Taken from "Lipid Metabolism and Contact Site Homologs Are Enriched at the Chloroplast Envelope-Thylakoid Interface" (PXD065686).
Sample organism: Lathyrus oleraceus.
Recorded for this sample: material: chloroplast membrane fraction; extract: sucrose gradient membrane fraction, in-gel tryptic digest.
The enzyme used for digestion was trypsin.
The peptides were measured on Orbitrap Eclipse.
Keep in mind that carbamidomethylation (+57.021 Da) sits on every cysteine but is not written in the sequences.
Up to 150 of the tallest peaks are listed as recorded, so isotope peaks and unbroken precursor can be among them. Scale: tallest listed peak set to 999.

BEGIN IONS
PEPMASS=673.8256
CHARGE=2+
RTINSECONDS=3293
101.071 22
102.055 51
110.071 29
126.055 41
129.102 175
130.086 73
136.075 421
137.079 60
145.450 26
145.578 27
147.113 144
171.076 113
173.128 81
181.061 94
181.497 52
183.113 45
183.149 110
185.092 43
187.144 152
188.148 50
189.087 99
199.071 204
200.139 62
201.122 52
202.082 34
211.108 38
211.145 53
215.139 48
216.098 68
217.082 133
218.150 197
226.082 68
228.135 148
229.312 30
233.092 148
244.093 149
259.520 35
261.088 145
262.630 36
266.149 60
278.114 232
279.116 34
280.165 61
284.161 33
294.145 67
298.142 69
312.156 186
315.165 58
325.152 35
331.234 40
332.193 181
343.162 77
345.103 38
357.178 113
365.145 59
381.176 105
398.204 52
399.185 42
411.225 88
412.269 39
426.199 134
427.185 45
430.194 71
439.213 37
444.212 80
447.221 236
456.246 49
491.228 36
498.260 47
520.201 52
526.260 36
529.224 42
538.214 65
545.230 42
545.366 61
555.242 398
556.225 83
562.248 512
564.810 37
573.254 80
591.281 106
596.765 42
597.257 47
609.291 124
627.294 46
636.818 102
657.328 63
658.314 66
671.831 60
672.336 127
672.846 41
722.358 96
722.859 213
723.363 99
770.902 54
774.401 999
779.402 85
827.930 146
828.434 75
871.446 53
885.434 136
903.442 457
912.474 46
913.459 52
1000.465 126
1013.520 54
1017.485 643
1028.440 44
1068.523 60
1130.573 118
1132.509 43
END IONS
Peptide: ESLNEVLDDNAK, very high, 99%
Mods: none
Chemical formula: C55H91N15O24
Theoretical neutral mass: 1345.6361 Da
Precursor error: +0.4 ppm
Share of listed intensity explained: 55%
Cleavages seen: 9 of 11
Source protein: Uncharacterized protein (KIW84_065625, A0A9D4WG32)
Location: 123-134
Organism: Pisum sativum
Neutral mass: 1345.637 Da
Peaks accounted for:
| m/z | ion |
|---|---|
| 102.055 | a1 |
| 129.102 | y1-18 |
| 130.086 | y1-17 |
| 147.113 | y1 |
| 189.087 | a2 |
| 199.071 | b2-18 |
| 200.139 | y2-18 |
| 201.122 | y2-17 |
| 216.098 | internal NE-28 |
| 217.082 | b2 |
| 218.150 | y2 |
| 226.082 | internal NE-18 |
| 228.135 | internal LN |
| 244.093 | internal NE |
| 312.156 | b3-18 |
| 315.165 | y3-17 |
| 325.152 | internal NEV-18 |
| 332.193 | y3 |
| 343.162 | internal NEV |
| 345.103 | internal DDN |
| 357.178 | internal LNE |
| 426.199 | b4-18 |
| 427.185 | b4-17 |
| 430.194 | y4-17 |
| 444.212 | b4 |
| 447.221 | y4 |
| 456.246 | internal LNEV |
| 555.242 | b5-18 |
| 556.225 | b5-17 |
| 562.248 | y5 |
| 573.254 | b5 |
| 657.328 | y6-18 |
| 774.401 | y7 |
| 885.434 | y8-18 |
| 903.442 | y8 |
| 1000.465 | y9-17 |
| 1017.485 | y9 |
| 1130.573 | y10 |
Another precursor seems to contribute: YNSPLTASGNTHDDTLLAK, 3+, precursor 673.33. Ions: b2 278.114, y3 331.234, b3 365.145, y5 545.366, y8 912.474